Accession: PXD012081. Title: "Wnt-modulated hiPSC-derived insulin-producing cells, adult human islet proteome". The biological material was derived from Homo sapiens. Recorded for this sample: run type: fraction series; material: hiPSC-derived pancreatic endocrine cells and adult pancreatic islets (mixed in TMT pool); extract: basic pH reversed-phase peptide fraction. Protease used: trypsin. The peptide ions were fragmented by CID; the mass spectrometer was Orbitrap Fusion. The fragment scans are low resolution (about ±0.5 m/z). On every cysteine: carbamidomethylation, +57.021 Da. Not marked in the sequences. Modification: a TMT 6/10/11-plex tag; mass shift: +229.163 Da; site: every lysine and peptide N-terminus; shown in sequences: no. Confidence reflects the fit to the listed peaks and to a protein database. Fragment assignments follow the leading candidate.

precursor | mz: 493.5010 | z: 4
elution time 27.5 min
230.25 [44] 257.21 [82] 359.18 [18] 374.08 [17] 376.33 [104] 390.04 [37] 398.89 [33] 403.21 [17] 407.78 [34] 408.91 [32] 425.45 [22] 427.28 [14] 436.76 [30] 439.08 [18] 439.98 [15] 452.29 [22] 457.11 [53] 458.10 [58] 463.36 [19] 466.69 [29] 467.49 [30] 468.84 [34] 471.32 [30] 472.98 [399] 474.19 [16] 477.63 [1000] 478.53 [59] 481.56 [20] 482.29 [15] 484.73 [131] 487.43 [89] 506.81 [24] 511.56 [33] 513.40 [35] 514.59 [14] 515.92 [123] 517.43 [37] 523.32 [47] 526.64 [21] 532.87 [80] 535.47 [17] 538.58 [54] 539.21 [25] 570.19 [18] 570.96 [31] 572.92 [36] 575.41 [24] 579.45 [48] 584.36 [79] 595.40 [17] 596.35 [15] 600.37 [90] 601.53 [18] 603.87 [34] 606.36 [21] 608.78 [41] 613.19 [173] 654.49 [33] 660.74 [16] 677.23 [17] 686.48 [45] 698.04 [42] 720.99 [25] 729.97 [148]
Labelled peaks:
y(1)	376.33
y(2)	513.40
y(2)^2	257.21
y(6)^2	515.92
y(7)^2	584.36
y(8)^2	613.19
b(2)	487.43
b(3)	600.37
b(10)^2	729.97
y(2) iso1	514.59
b(3) iso1	601.53
Peptide: EQLM(+15.99)GHSEWDHK
Est. probability: 99%
Molecular formula: C80[13C]8H133N21[15N]2O26S
Calculated mass: 1969.9722 Da
Share of listed intensity explained: 24%
Bonds covered: 7 of 11
Protein match: cGMP-inhibited 3',5'-cyclic phosphodiesterase 3A (PDE3A, Q14432)
Position in protein: 319-330
Organism: Homo sapiens
Order not shown by the fragments: E1-Q2, S7-D10